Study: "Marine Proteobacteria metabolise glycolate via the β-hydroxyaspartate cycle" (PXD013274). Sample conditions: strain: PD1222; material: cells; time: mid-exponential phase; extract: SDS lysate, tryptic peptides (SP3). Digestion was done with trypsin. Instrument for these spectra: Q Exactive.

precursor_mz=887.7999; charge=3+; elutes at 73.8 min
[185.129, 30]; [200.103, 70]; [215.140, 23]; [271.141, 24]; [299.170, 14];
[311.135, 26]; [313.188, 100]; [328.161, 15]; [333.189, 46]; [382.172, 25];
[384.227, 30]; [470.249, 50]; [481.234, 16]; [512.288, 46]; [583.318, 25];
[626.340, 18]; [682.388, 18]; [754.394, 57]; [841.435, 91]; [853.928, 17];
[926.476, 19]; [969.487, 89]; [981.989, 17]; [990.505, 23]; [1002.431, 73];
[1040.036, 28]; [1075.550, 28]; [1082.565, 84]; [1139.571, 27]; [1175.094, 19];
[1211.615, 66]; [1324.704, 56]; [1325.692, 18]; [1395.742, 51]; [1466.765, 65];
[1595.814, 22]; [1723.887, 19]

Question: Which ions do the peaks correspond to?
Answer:
b(2) 185.13
AQ internal 200.10
AQA internal 271.14
QAV internal 299.17
b(3) 313.19
QAQ internal 328.16
y(3) 333.19
b(4) 384.23
y(4) 470.25
b(5) 512.29
b(6) 583.32
y(6) 626.34
b(7) 682.39
y(7) 754.39
y(8) 841.44
y(17)-NH3^2+ 853.93
y(18)^2+ 926.48
y(9) 969.49
y(19)-NH3^2+ 981.99
y(19)^2+ 990.51
y(20)^2+ 1040.04
y(21)^2+ 1075.55
y(10) 1082.57
y(22)^2+ 1139.57
y(23)^2+ 1175.09
y(11) 1211.62
y(12) 1324.70
y(13) 1395.74
y(14) 1466.77
y(15) 1595.81
y(17) 1723.89

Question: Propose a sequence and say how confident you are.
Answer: LAQAQAVQQGAEAALEIQSQGVHSAR
Chance of being right: 0.90